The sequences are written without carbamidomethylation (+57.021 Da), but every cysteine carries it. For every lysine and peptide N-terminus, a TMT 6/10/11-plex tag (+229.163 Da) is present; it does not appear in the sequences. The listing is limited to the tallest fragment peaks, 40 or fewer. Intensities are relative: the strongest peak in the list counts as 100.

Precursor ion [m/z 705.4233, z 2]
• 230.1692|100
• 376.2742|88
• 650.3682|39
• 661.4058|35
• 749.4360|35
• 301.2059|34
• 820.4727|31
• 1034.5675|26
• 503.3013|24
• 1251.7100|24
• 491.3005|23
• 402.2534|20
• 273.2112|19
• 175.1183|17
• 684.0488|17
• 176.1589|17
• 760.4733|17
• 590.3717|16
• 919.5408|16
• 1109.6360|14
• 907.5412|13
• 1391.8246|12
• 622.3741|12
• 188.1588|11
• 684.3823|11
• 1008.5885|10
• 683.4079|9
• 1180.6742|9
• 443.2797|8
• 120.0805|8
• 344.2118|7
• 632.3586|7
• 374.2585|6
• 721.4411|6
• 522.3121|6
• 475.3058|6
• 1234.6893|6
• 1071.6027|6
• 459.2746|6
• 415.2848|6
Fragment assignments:
376.27 → y1 +K
491.30 → y2 +D
590.37 → y3 +V
661.41 → y4 +A
760.47 → y5 +V
907.54 → y6 +F
1008.59 → y7 +T
1109.64 → y8 +T
301.21 → b1 +A
402.25 → b2 +T
503.30 → b3 +T
650.37 → b4 +F
749.44 → b5 +V
820.47 → b6 +A
919.54 → b7 +V
1034.57 → b8 +D
632.36 → b4-H2O
273.21 → a1
374.26 → a2
475.31 → a3
622.37 → a4
721.44 → a5
120.08 → immonium F
230.17 → intact tag
Possible sequences:
  ATTFVAVDK, probability 99%
Formula: C59[13C]8H110N12[15N]2O18
Precursor mass error: -0.8 ppm
Explained intensity: 78%
Bond coverage: 8 of 8
Order not fixed by the main ion series: none

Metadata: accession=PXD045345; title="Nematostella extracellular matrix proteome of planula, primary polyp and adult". The sample under study is from Nematostella vectensis. Experimental condition: material: decellularized mesoglea (extracellular matrix). Enzyme used for proteolysis: trypsin. Instrument = Q Exactive.